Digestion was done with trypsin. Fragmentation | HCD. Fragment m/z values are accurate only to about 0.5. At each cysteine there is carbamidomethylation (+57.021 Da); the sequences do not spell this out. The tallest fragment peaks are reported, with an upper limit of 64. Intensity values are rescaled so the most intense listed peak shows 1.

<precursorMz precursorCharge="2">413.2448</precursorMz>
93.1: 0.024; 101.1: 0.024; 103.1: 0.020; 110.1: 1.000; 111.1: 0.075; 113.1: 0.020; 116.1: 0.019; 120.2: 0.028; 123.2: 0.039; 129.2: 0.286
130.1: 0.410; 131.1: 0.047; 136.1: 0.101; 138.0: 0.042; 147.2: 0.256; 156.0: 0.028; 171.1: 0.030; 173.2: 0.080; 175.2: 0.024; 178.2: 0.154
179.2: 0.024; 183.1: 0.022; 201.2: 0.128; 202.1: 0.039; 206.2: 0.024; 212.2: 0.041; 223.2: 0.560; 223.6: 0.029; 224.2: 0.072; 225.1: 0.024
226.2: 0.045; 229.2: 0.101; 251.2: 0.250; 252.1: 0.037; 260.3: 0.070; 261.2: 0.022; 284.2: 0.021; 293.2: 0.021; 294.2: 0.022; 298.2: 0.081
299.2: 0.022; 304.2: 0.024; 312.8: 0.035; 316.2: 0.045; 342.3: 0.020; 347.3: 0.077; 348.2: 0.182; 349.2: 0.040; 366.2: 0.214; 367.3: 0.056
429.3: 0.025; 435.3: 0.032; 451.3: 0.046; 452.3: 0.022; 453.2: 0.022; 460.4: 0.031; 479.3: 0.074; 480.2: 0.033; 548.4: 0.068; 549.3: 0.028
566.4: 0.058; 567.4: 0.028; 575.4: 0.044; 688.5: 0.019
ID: HIDISLK
Conf.: high
Lower-ranked matches: none
Molecular formula: C37H64N10O11
Calculated mass: 824.4756 Da
Precursor error: -0.7 ppm
Matched intensity: 50%
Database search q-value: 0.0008
Neutral mass: 824.475 Da
Stretches of unproven order: none
Marked peaks:
147.2,y1
260.3,y2
347.3,y3
460.4,y4
575.4,y5
688.5,y6
251.2,b2
366.2,b3
479.3,b4
566.4,b5
129.2,y1-H2O
130.1,y1-NH3
348.2,b3-H2O
548.4,b5-H2O
223.2,a2
451.3,a4
367.3,b3 13C
480.2,b4 13C
549.3,b5-H2O 13C
567.4,b5 13C